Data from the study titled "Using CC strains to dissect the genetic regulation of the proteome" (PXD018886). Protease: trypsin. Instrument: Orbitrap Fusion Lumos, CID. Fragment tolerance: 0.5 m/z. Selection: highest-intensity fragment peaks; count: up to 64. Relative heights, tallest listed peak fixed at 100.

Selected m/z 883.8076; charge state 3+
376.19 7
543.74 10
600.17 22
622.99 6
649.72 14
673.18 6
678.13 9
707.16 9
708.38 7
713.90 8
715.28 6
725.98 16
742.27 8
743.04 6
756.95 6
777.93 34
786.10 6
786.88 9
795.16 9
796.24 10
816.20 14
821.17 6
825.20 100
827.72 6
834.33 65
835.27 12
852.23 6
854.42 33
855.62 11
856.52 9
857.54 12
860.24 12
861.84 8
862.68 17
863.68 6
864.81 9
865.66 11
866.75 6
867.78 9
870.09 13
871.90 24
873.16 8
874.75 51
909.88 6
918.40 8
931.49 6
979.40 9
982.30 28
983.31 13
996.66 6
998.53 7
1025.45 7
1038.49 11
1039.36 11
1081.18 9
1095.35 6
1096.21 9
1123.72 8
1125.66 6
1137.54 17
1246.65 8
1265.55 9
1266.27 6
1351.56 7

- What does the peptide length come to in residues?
  Its length is 20 residues.

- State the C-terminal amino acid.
  It is lysine (K).

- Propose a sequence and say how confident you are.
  {"[+229.1629]-LSDQHYLLVGAGAIGC[+57.0215]EM[+15.9949]LK[+229.1629]": "99%"}

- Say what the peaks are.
  376.19 y1 | 543.74 b7++ | 673.18 b4 | 713.90 b11++ | 725.98 y12++ | 742.27 b12++ | 777.93 b13++ | 834.33 b14++ | 854.42 b15-H2O++ or b15-NH3++ | 982.30 y6 | 983.31 y6 M+1 | 998.53 b17-H2O++ | 1081.18 b18++ | 1137.54 b19++ | 1351.56 y11

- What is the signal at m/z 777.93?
  The ion observed at m/z 777.93 is b13++. It represents the first 13 residues (LSDQHYLLVGAGA), charge 2+.

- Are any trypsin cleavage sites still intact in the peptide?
  Count: 0.

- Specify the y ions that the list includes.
  y1, y6, y11 and y12.

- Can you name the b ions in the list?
  b4, b7, b11, b12, b13, b14, b18 and b19.